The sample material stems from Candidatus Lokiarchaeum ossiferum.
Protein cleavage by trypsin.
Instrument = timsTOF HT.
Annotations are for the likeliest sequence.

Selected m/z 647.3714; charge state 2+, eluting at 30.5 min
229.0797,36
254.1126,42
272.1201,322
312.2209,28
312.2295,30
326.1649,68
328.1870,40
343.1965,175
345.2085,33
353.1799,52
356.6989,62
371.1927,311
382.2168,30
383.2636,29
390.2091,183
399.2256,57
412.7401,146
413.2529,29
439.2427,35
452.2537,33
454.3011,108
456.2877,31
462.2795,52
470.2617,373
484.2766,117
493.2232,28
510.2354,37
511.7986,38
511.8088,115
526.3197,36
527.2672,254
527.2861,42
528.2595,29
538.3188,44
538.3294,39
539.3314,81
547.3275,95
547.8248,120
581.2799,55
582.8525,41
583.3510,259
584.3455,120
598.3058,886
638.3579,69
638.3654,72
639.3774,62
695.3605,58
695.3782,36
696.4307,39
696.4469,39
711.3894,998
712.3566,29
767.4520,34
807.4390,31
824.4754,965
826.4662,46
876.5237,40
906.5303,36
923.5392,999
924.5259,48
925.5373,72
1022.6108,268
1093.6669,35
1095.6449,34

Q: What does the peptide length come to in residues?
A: The peptide is 12 residues long.

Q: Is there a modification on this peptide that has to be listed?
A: Negative.

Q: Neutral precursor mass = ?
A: 1292.728 Da. Working: subtract the proton mass 1.00728 from the m/z, then multiply by 2.

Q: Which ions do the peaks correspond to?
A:
ion	m/z
y3	390.2091
y4	527.2672
y5	598.3058
y6	711.3894
y7	824.4754
y7++	412.7401
y8	923.5392
y8++	462.2795
y9	1022.6108
y9++	511.8088
y10++	547.3275
y11++	582.8525
b3	272.1201
b4	371.1927
b5	470.2617
b6	583.3510
b7	696.4307
y4-NH3	510.2354
y5-NH3	581.2799
y7-NH3	807.4390
y10-H2O++	538.3188
b3-H2O	254.1126
b4-H2O	353.1799
b5-H2O	452.2537
a4	343.1965
precursor-H2O++	638.3654
int(VVL)	312.2295
int(AVVL)	383.2636
y10++ isotope	547.8248

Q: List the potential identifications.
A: EAAVVLIAHQSR [99%]

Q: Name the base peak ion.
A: m/z 923.5392 is labelled y8, which refers to the last 8 residues (VLIAHQSR), charge 1+.

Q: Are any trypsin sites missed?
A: Zero missed sites.

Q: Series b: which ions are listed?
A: b3, b4, b5, b6 and b7.

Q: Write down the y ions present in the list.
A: y3, y4, y5, y6, y7, y8, y9, y10 and y11.